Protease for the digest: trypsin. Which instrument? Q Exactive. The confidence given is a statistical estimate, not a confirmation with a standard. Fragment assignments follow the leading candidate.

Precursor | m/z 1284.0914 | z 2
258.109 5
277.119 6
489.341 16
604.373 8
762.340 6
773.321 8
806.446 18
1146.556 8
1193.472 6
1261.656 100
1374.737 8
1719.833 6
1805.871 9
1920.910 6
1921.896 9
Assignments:
ion	m/z
y4	489.341
y5	604.373
y7	806.446
y11	1261.656
y12	1374.737
y16	1805.871
y17	1920.910
b2	277.119
b7	762.340
b11	1193.472
EQ internal	258.109
Proposed peptide: FEAGELDSNDDIPTEQMADLKTK (very likely, 90%)
Elemental formula: C108H171N27O43S
Theoretical neutral mass: 2566.1745 Da
Precursor error: -2.4 ppm
Share of listed intensity explained: 86%
Precursor neutral mass: 2566.168 Da